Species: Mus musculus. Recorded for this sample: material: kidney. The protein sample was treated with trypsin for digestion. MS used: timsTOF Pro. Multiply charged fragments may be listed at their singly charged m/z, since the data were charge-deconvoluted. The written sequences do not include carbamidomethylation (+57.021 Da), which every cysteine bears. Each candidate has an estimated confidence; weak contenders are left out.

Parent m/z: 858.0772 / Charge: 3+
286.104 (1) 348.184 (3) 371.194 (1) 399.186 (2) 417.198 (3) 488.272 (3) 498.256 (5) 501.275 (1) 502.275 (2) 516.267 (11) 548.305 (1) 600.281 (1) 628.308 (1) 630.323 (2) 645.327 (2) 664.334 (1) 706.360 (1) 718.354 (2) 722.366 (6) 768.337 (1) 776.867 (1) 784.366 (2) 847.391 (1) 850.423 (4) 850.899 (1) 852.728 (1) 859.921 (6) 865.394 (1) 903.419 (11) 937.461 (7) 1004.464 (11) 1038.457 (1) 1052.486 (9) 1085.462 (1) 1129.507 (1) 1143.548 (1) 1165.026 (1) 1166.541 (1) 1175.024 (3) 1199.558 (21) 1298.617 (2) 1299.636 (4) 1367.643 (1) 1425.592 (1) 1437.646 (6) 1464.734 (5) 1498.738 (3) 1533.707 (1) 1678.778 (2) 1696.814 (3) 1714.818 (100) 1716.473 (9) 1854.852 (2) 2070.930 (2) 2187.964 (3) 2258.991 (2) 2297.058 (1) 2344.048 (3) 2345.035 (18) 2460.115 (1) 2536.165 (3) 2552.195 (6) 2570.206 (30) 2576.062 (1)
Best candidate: no peptide assigned